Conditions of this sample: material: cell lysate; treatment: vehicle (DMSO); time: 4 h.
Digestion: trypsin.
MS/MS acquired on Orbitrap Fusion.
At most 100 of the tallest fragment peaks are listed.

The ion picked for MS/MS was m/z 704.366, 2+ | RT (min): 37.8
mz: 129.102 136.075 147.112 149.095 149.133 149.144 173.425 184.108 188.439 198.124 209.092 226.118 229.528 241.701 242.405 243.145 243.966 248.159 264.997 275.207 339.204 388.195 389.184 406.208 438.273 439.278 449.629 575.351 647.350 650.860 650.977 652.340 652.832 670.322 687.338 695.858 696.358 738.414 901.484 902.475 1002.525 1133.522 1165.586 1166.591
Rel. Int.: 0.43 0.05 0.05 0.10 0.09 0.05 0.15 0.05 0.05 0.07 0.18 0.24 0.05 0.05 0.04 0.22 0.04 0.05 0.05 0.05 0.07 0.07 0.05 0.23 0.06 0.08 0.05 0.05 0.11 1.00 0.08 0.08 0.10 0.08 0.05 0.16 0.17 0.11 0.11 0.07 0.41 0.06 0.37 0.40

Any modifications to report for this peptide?
No, none to report.

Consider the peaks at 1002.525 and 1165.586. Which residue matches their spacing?
Between the peaks lies a gap of 163.061, matching tyrosine (Y), for which the residue mass is 163.063.

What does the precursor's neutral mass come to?
1406.717 Da, which is the difference m/z − 1.00728 multiplied by 2.

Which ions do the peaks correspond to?
129.102 = y1-H2O | 136.075 = imm Y | 147.112 = y1 | 226.118 = b2-NH3 | 243.145 = b2 | 275.207 = y2 | 388.195 = b3-H2O | 389.184 = b3-NH3 | 406.208 = b3 | 575.351 = y6 | 647.350 = y11++ | 670.322 = b5 | 695.858 = parent-NH3++ | 696.358 = parent-NH3++ iso1 | 738.414 = y7 | 901.484 = y8 | 1002.525 = y9 | 1133.522 = b10 | 1165.586 = y10 | 1166.591 = y10 iso1

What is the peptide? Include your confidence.
NKYTYYASAAKK
P(correct): 99%

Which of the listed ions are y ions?
y1, y2, y6, y7, y8, y9, y10 and y11.

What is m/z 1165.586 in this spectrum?
The peak at m/z 1165.586 comes from y10, that is, the last 10 residues (YTYYASAAKK), charge 1+.

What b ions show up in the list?
b2, b3, b5 and b10.